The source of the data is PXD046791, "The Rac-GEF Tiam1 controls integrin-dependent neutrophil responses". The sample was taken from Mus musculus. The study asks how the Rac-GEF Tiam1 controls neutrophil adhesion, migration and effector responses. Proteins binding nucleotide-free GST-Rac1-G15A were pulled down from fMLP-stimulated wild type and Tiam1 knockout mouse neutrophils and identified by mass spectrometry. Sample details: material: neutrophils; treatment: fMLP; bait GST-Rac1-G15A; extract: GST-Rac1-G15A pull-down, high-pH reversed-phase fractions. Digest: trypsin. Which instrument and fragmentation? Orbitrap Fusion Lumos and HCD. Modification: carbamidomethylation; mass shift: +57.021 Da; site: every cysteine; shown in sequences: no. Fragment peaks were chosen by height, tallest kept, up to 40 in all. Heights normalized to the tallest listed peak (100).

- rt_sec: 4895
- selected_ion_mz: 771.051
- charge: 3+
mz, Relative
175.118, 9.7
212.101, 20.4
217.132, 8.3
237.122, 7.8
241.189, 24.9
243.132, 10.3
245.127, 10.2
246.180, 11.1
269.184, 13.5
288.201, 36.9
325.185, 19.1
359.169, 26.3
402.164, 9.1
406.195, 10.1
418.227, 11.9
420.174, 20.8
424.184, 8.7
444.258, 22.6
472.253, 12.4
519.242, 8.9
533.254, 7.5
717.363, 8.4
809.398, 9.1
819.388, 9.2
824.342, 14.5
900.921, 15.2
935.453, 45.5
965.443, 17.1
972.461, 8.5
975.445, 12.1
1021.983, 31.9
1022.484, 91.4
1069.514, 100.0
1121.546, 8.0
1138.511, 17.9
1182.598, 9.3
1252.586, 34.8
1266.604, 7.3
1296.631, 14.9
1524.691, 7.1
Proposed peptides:
1. [+42.0106]-LLLEYLEEKYEEHLYER - 0.65
2. something unlisted - 0.35
Ions assigned: {"y16-18^2": 1069.514, "y15^2": 1021.983, "a2": 241.189, "y8": 1138.511, "y14^2": 965.443, "y13^2": 900.921, "b2": 269.184, "y7": 975.445, "internal LEY": 406.195, "y1": 175.118, "y12^2": 819.388, "y5": 717.363, "y9": 1266.604, "y11": 1524.691}